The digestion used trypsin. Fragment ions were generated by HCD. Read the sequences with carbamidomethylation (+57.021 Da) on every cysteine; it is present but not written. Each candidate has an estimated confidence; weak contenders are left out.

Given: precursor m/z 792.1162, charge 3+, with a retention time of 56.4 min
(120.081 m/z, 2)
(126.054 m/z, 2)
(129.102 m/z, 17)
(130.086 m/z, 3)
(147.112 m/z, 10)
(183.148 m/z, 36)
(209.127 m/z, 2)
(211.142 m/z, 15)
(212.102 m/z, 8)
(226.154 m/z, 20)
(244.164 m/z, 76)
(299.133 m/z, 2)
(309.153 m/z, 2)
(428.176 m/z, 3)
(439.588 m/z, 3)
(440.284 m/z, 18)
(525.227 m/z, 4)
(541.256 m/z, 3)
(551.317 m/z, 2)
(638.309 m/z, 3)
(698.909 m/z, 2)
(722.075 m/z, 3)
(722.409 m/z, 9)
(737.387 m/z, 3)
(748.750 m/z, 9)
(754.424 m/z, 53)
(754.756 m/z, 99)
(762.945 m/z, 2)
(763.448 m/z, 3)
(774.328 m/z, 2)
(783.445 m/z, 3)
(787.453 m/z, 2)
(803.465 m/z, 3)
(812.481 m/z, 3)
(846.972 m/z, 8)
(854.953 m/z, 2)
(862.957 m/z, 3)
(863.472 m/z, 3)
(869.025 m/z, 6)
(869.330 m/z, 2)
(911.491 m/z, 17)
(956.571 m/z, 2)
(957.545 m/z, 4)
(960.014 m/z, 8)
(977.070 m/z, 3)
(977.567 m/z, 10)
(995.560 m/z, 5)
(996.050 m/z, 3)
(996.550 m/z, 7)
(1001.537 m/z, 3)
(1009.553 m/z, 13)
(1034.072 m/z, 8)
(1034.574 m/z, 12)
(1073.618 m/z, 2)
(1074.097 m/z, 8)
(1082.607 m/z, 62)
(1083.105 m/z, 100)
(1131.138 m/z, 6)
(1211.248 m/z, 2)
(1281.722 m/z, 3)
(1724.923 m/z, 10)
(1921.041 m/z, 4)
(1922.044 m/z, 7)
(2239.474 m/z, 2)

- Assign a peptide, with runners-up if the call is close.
  LPPNSELVQAVLRLFQEPVPK
Reliability: 0.99

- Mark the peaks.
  {"y(1) +K": 147.112, "y(2) +P": 244.164, "y(4) +PV": 440.284, "y(8)": 957.545, "y(12)++": 698.909, "y(13)++ +Q": 762.945, "y(14)++ +V": 812.481, "y(15)++ +L": 869.025, "y(17)++ +SE": 977.070, "y(18)++ +N": 1034.072, "y(19)++ +P": 1082.607, "y(19)+++": 722.075, "y(20)++ +P": 1131.138, "b(2) +LP": 211.142, "b(6)": 638.309, "y(1)-H2O": 129.102, "y(1)-NH3": 130.086, "y(2)-H2O": 226.154, "y(5)-H2O": 551.317, "y(13)-NH3++": 754.424, "y(14)-H2O++": 803.465, "y(19)-H2O++": 1073.618, "y(19)-NH3++": 1074.097, "a(2)": 183.148, "int. PN": 212.102, "int. PNS": 299.133, "int. PPN": 309.153, "int. PNSE": 428.176, "int. PPNSE": 525.227, "int. PNSEL": 541.256, "imm(F)": 120.081, "y(13)++ iso1": 763.448, "y(18)++ iso1": 1034.574, "y(19)++ iso1": 1083.105}